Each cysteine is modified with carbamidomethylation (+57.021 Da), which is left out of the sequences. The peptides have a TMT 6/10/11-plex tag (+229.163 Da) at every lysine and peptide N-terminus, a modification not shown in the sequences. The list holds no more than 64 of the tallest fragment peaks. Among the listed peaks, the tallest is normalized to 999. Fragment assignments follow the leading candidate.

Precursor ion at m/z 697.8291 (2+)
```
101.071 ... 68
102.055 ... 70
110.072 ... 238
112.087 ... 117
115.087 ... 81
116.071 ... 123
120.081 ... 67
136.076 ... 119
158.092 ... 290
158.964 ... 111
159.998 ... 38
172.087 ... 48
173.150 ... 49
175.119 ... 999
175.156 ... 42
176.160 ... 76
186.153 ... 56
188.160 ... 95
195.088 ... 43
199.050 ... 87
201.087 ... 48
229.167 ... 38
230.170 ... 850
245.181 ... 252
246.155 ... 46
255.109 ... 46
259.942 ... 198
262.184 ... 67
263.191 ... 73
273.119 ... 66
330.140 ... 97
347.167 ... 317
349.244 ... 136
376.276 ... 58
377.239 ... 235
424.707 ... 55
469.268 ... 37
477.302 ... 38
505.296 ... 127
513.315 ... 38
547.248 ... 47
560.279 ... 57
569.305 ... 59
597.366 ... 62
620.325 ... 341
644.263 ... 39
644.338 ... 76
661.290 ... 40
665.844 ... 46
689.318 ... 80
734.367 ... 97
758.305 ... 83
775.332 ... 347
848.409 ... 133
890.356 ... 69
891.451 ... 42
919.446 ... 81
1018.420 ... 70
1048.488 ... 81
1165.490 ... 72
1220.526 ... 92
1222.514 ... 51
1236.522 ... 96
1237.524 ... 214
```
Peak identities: 101.071 imm. Q, 102.055 imm. E, 112.087 imm. R-NH3, 120.081 imm. F, 158.092 y1-NH3, 175.119 y1, 201.087 internal-AE, 230.170 intact tag, 273.119 y2-NH3, 330.140 y3-NH3, 347.167 y3, 349.244 a1, 377.239 b1, 477.302 a2, 505.296 b2, 547.248 y5, 620.325 b3, 644.263 y6-NH3, 661.290 y6, 689.318 precursor-NH3²⁺, 734.367 b4, 758.305 y7-NH3, 775.332 y7, 848.409 b5, 890.356 y8, 891.451 a6, 919.446 b6, 1018.420 y9, 1048.488 b7
Interpretation: FQDNNAEGDR, confident, 99%
Elemental formula: C54[13C]4H88N17[15N]O22; Calculated mass: 1393.6425 Da; Error: +0.8 ppm; Explained intensity: 63%; Bonds covered: 8 of 9; Species: Mus musculus; Precursor neutral mass: 1393.644 Da

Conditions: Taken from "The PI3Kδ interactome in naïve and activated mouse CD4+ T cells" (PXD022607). The sample comes from Mus musculus. Sample details: material: CD4+ T cell blasts; extract: streptavidin affinity purification; mixed: p110δ-AviTag vs control pull-down, unstimulated vs TCR-stimulated. Digestion was done with trypsin. Instrument and fragmentation method: Q Exactive Plus, HCD.